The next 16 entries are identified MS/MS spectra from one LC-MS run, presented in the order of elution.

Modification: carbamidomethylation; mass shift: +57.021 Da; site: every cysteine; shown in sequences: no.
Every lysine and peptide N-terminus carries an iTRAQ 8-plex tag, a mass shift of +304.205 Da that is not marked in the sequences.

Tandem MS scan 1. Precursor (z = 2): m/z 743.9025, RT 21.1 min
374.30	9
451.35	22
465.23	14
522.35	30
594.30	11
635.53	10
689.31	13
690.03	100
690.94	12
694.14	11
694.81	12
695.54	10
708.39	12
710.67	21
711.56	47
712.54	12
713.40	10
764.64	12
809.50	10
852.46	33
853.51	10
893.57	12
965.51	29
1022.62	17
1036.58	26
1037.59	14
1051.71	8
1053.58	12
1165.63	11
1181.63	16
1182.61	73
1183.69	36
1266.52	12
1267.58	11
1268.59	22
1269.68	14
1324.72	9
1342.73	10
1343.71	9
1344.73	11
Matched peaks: {"451.35": "y1", "522.35": "y2", "635.53": "y3", "764.64": "y4", "893.57": "y5", "1022.62": "y6", "465.23": "b1", "594.30": "b2", "852.46": "b4", "965.51": "b5", "1036.58": "b6", "853.51": "b4 13C", "1037.59": "b6 13C"}
Putative peptide: CEEEIAK
Probability: 0.99
Calculated mass: 1485.7959 Da | Mass error: -3.6 ppm | Backbone bonds with an ion: 6 of 6

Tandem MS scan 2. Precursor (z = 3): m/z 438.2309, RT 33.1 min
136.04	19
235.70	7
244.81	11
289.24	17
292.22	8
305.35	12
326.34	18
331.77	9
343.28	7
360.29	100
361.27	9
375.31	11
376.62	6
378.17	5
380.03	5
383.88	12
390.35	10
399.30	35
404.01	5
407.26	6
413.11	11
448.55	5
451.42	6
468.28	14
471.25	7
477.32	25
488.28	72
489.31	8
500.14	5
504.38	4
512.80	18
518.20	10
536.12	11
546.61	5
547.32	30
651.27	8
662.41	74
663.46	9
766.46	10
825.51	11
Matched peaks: {"289.24": "y2", "360.29": "y3", "488.28": "y4", "244.81": "y4^2", "651.27": "y5", "326.34": "y5^2", "766.46": "y6", "383.88": "y6^2", "448.55": "y7^2", "547.32": "b2", "662.41": "b3", "331.77": "b3^2", "825.51": "b4", "477.32": "b5^2", "512.80": "b6^2", "343.28": "y3-17", "471.25": "y4-17", "235.70": "y4-18^2", "468.28": "b5-18^2", "390.35": "a1", "136.04": "immonium Y", "361.27": "y3 13C", "489.31": "y4 13C", "663.46": "b3 13C"}
Putative peptide: LEDYQANR
Probability: 0.99
Calculated mass: 1311.6726 Da | Mass error: -1.3 ppm | Backbone bonds with an ion: 6 of 7

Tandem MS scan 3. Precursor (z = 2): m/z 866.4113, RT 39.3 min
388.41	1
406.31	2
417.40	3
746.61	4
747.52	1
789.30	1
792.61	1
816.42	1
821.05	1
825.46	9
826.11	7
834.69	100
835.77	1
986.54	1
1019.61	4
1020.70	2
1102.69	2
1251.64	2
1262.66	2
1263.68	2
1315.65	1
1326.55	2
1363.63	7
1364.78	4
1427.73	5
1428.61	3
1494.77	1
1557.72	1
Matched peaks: {"417.40": "y3", "746.61": "y6", "1019.61": "y9", "406.31": "b1", "986.54": "b6", "1315.65": "b9", "1557.72": "b11", "747.52": "y6 13C", "1020.70": "y9 13C"}
Putative peptide: TCM(+15.99)GSESLELER
Probability: 0.90
Calculated mass: 1730.8122 Da | Mass error: -2.4 ppm | Backbone bonds with an ion: 5 of 11

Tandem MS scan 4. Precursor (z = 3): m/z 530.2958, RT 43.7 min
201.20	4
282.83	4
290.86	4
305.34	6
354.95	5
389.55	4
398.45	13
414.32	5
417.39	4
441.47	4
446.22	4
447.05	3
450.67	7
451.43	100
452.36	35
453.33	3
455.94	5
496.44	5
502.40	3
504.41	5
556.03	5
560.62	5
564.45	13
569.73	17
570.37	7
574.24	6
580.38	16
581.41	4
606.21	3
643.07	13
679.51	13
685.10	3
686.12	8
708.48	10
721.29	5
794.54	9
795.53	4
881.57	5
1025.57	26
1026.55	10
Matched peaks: {"451.43": "y1", "564.45": "y2", "282.83": "y2^2", "679.51": "y3", "794.54": "y4", "881.57": "y5", "441.47": "y5^2", "580.38": "b2", "708.48": "b3", "795.53": "b4", "398.45": "b4^2", "455.94": "b5^2", "1025.57": "b6", "496.44": "y6-18^2", "504.41": "b6-18^2", "569.73": "y7^2 or b7^2", "581.41": "b2 13C", "1026.55": "b6 13C"}
Putative peptide: FQQSDDLK
Probability: 0.99
Calculated mass: 1587.8718 Da | Mass error: -3.9 ppm | Backbone bonds with an ion: 6 of 7

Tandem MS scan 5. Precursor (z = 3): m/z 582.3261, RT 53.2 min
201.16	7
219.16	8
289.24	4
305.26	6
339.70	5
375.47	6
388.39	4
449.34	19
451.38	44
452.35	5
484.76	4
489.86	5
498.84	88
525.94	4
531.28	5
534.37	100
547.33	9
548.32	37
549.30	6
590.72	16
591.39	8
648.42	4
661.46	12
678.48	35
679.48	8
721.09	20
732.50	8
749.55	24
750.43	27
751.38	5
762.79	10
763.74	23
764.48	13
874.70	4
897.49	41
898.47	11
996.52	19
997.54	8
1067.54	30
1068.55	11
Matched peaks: {"451.38": "y1", "678.48": "y3", "339.70": "y3^2", "749.55": "y4", "375.47": "y4^2", "750.43": "b4", "897.49": "b5", "449.34": "b5^2", "996.52": "b6", "1067.54": "b7", "590.72": "b8^2", "547.33": "y2-18", "661.46": "y3-17", "534.37": "b2 or b7^2", "732.50": "y4-17 or b4-18", "452.35": "y1 13C", "679.48": "y3 13C", "751.38": "b4 13C", "898.47": "b5 13C", "997.54": "b6 13C", "1068.55": "b7 13C"}
Putative peptide: DNSEFVALNK
Probability: 0.99
Calculated mass: 1743.9617 Da | Mass error: -3.0 ppm | Backbone bonds with an ion: 6 of 9

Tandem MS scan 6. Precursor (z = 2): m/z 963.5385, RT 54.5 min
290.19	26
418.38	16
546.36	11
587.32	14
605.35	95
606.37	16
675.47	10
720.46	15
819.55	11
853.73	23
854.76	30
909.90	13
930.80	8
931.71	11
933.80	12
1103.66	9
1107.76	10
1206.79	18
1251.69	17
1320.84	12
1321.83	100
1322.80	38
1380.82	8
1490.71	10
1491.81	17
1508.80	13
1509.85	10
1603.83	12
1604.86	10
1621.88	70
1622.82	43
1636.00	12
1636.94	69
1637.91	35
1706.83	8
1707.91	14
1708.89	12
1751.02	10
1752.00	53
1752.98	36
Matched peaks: {"290.19": "y2", "605.35": "y5", "720.46": "y6", "819.55": "y7", "1251.69": "y8", "1380.82": "y9", "1508.80": "y10", "418.38": "b1", "546.36": "b2", "675.47": "b3", "1107.76": "b4", "1206.79": "b5", "1321.83": "b6", "1636.94": "b9", "1752.00": "b10", "587.32": "y5-18", "1490.71": "y10-18", "1491.81": "y10-17", "606.37": "y5 13C", "1322.80": "b6 13C", "1509.85": "y10 13C", "1637.91": "b9 13C", "1752.98": "b10 13C"}
Putative peptide: IQEKVDSIDDR
Probability: 0.99
Calculated mass: 1925.0679 Da | Mass error: -2.8 ppm | Backbone bonds with an ion: 8 of 10

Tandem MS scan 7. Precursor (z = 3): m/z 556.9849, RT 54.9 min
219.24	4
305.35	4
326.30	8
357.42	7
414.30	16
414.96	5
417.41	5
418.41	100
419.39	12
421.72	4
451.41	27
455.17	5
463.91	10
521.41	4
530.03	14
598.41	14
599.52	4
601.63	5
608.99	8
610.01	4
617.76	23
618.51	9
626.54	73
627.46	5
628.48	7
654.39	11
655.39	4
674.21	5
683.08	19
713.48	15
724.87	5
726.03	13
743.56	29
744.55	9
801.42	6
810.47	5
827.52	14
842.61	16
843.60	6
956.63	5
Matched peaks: {"451.41": "y1", "598.41": "y2", "713.48": "y3", "357.42": "y3^2", "827.52": "y4", "414.30": "y4^2", "463.91": "y5^2", "521.41": "y6^2", "626.54": "y8^2", "418.41": "b1", "628.48": "b3", "743.56": "b4", "842.61": "b5", "956.63": "b6", "810.47": "y4-17", "419.39": "b1 13C", "599.52": "y2 13C", "744.55": "b4 13C", "843.60": "b5 13C"}
Putative peptide: IPLDVNDM(+15.99)K
Probability: 0.99
Calculated mass: 1667.9378 Da | Mass error: -2.9 ppm | Backbone bonds with an ion: 7 of 8

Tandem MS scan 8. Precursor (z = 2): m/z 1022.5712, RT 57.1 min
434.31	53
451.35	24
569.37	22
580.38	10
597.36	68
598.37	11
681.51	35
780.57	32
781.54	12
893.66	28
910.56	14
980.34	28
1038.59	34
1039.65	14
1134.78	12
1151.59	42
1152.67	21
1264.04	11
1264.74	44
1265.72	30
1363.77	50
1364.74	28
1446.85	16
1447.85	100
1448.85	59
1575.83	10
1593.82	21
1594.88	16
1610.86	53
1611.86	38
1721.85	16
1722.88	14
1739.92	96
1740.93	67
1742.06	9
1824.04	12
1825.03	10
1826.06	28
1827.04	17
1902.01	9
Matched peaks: {"451.35": "y1", "580.38": "y2", "681.51": "y3", "780.57": "y4", "893.66": "y5", "1134.78": "y7", "1447.85": "y10", "1610.86": "y11", "434.31": "b1", "597.36": "b2", "910.56": "b5", "1038.59": "b6", "1151.59": "b7", "1264.74": "b8", "1363.77": "b9", "1593.82": "b11", "1446.85": "b10-18", "1575.83": "b11-18", "569.37": "a2", "598.37": "b2 13C", "1039.65": "b6 13C", "1152.67": "b7 13C", "1265.72": "b8 13C", "1364.74": "b9 13C", "1448.85": "y10 13C", "1594.88": "b11 13C", "1611.86": "y11 13C"}
Putative peptide: EYPSEQIIVTEK
Probability: 0.99
Calculated mass: 2043.1349 Da | Mass error: -3.5 ppm | Backbone bonds with an ion: 9 of 11

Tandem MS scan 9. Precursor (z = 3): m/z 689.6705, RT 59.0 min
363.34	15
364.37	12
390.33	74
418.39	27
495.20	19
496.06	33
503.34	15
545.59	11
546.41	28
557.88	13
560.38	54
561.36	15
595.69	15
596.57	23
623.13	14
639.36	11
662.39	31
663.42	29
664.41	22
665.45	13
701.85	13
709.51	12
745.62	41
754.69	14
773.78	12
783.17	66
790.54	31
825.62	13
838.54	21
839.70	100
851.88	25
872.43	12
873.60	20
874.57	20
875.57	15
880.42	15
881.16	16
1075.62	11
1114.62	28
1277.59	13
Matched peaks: {"503.34": "y4", "560.38": "y5", "790.54": "y7", "825.62": "y13^2", "418.39": "b1", "546.41": "b2", "709.51": "b3", "838.54": "b4", "1114.62": "b6", "557.88": "b6^2", "1277.59": "b7", "639.36": "b7^2", "754.69": "b9^2", "783.17": "b10^2", "839.70": "b11^2", "745.62": "b9-18^2", "390.33": "y3 or a1", "561.36": "y5 13C"}
Putative peptide: IQYEM(+15.99)EYTEGISQR
Probability: 0.99
Calculated mass: 2065.9933 Da | Mass error: -1.8 ppm | Backbone bonds with an ion: 9 of 13

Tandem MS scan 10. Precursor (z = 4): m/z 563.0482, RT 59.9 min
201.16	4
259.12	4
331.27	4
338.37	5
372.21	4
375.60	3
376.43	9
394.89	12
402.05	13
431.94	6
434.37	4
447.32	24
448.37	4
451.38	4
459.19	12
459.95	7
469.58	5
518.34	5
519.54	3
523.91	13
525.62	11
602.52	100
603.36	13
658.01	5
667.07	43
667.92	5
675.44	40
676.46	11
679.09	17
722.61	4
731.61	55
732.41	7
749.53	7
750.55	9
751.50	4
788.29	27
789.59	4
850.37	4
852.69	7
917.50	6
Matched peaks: {"431.94": "y7^2", "602.52": "y10^2", "402.05": "y10^3", "667.07": "y11^2", "731.61": "y12^2", "788.29": "y13^2", "525.62": "y13^3", "852.69": "y14^2", "447.32": "b2", "675.44": "b4", "394.89": "b5^2", "917.50": "b6", "523.91": "b7^2", "518.34": "a3", "448.37": "b2 13C", "676.46": "b4 13C"}
Putative peptide: AAVELEEPEDARIM(+15.99)LSR
Probability: 0.99
Calculated mass: 2248.1676 Da | Mass error: -1.7 ppm | Backbone bonds with an ion: 7 of 16

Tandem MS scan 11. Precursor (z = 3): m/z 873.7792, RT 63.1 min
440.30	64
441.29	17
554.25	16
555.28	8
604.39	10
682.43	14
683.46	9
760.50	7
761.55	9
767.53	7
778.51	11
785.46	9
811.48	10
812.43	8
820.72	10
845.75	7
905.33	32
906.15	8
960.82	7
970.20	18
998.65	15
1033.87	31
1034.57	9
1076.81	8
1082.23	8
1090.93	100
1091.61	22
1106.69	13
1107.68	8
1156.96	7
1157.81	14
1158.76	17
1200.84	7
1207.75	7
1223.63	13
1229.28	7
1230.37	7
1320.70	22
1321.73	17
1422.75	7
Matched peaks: {"440.30": "y4", "554.25": "y5", "682.43": "y7", "811.48": "y8", "778.51": "b4", "1106.69": "b8", "1207.75": "b9", "604.39": "b9^2", "1320.70": "b10", "905.33": "b14^2", "1033.87": "b17^2", "1090.93": "b18^2", "760.50": "b4-18", "960.82": "b15-18^2", "441.29": "y4 13C", "555.28": "y5 13C", "1321.73": "b10 13C"}
Putative peptide: TCLVGGDVTLTCQVEGANPPAR
Probability: 0.90
Calculated mass: 2618.3099 Da | Mass error: +2.2 ppm | Backbone bonds with an ion: 8 of 21

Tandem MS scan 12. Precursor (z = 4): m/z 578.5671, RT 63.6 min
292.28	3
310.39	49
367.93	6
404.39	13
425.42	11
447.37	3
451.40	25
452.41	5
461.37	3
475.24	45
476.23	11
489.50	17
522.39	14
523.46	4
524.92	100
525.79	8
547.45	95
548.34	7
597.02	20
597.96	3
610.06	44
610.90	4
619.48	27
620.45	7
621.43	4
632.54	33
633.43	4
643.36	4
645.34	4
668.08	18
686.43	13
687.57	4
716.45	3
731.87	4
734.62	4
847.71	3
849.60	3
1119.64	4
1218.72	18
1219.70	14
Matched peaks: {"451.40": "y1", "522.39": "y2", "619.48": "y3", "310.39": "y3^2", "734.62": "y4", "367.93": "y4^2", "547.45": "y7^2", "597.02": "y8^2", "632.54": "y9^2", "668.08": "y10^2", "731.87": "y11^2", "404.39": "b1", "461.37": "b2", "686.43": "b4", "849.60": "b5", "425.42": "b5^2", "489.50": "b6^2", "524.92": "b7^2", "1119.64": "b8", "1218.72": "b9", "610.06": "b9^2", "452.41": "y1 13C", "523.46": "y2 13C", "620.45": "y3 13C", "687.57": "b4 13C", "1219.70": "b9 13C"}
Putative peptide: VGPQYQAAVPDFDPAK
Probability: 0.99
Calculated mass: 2310.2470 Da | Mass error: -3.3 ppm | Backbone bonds with an ion: 12 of 15

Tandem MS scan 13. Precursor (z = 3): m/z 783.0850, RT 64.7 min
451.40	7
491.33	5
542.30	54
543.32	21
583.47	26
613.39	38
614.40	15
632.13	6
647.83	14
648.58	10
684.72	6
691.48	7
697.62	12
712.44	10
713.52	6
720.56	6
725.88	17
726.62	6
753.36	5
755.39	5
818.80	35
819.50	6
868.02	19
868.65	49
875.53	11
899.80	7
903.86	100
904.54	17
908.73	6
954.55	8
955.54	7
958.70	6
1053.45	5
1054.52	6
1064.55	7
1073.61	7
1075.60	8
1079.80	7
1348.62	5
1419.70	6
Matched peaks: {"542.30": "y5", "613.39": "y6", "712.44": "y7", "954.55": "y9", "1064.55": "b8", "697.62": "b11^2", "818.80": "b13^2", "868.02": "b14^2", "903.86": "b15^2", "543.32": "y5 13C", "614.40": "y6 13C", "713.52": "y7 13C"}
Putative peptide: SALNSESASELELVAPAQAR
Probability: 0.90
Calculated mass: 2346.2334 Da | Mass error: -0.1 ppm | Backbone bonds with an ion: 5 of 19

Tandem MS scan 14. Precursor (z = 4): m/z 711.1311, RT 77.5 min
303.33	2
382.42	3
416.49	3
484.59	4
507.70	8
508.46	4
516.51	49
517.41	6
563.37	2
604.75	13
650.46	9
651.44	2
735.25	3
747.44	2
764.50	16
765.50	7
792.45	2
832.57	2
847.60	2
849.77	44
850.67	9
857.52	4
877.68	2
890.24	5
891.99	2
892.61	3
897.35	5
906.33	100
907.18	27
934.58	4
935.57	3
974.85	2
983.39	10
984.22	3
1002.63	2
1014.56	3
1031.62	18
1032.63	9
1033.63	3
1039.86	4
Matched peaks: {"303.33": "y2", "416.49": "y3", "563.37": "y4", "650.46": "y5", "764.50": "y6", "877.68": "y7", "934.58": "y8", "1031.62": "y9", "516.51": "y9^2", "832.57": "b5", "735.25": "b11^2", "792.45": "b12^2", "849.77": "b13^2", "906.33": "b14^2", "983.39": "b16^2", "1039.86": "b17^2", "747.44": "y6-17", "1014.56": "y9-17", "651.44": "y5 13C", "765.50": "y6 13C", "935.57": "y8 13C", "1032.63": "y9 13C"}
Putative peptide: VDSILLTHIGDDNLPGINSM(+15.99)LQR
Probability: 0.99
Calculated mass: 2840.5009 Da | Mass error: -2.0 ppm | Backbone bonds with an ion: 12 of 22

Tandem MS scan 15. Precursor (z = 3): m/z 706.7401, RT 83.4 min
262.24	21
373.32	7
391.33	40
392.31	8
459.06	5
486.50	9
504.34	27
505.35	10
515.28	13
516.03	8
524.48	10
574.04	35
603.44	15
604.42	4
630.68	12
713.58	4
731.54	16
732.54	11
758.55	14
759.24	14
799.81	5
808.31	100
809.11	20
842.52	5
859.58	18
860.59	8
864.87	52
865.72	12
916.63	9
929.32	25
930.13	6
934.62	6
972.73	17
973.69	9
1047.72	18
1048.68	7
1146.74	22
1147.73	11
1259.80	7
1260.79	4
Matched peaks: {"262.24": "y2", "391.33": "y3", "504.34": "y4", "603.44": "y5", "731.54": "y6", "859.58": "y7", "934.62": "b6", "1047.72": "b7", "524.48": "b7^2", "1146.74": "b8", "574.04": "b8^2", "1259.80": "b9", "630.68": "b9^2", "758.55": "b11^2", "808.31": "b12^2", "864.87": "b13^2", "929.32": "b14^2", "373.32": "y3-18", "713.58": "y6-18", "842.52": "y7-17", "916.63": "b6-18", "972.73": "y8 or b15^2", "392.31": "y3 13C", "604.42": "y5 13C", "860.59": "y7 13C", "1048.68": "b7 13C", "1147.73": "b8 13C", "1260.79": "b9 13C"}
Putative peptide: TVNLDSLVLQQVLESR
Probability: 0.99
Calculated mass: 2117.1999 Da | Mass error: -0.7 ppm | Backbone bonds with an ion: 9 of 15

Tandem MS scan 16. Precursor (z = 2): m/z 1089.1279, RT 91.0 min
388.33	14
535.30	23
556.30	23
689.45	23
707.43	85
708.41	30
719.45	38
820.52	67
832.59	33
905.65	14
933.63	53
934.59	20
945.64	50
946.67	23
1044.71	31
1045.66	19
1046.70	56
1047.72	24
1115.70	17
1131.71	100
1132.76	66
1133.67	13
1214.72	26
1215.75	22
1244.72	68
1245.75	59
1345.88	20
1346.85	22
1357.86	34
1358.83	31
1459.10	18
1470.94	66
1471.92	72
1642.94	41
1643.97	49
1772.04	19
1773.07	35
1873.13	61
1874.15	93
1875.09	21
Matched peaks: {"556.30": "y5", "719.45": "y6", "832.59": "y7", "945.64": "y8", "1044.71": "y9", "1131.71": "y10", "1244.72": "y11", "1357.86": "y12", "1470.94": "y13", "1642.94": "y15", "1772.04": "y16", "535.30": "b2", "707.43": "b4", "820.52": "b5", "933.63": "b6", "1046.70": "b7", "1345.88": "b10", "1459.10": "b11", "689.45": "b4-18", "1115.70": "b8-18", "1214.72": "b9-18", "905.65": "a6", "708.41": "b4 13C", "934.59": "b6 13C", "946.67": "y8 13C", "1045.66": "y9 13C", "1047.72": "b7 13C", "1132.76": "y10 13C", "1215.75": "b9-18 13C", "1245.75": "y11 13C", "1358.83": "y12 13C", "1471.92": "y13 13C", "1643.97": "y15 13C"}
Putative peptide: TEGDLLLSVLLYGQPVR
Probability: 0.99
Calculated mass: 2176.2410 Da | Mass error: +0.1 ppm | Backbone bonds with an ion: 11 of 16

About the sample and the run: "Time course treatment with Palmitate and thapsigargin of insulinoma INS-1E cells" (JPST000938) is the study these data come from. The sample was taken from Rattus rattus. The digesting enzyme was trypsin. Measured on LTQ Orbitrap Velos (CID). MS2 resolution: low (0.5 m/z tolerance).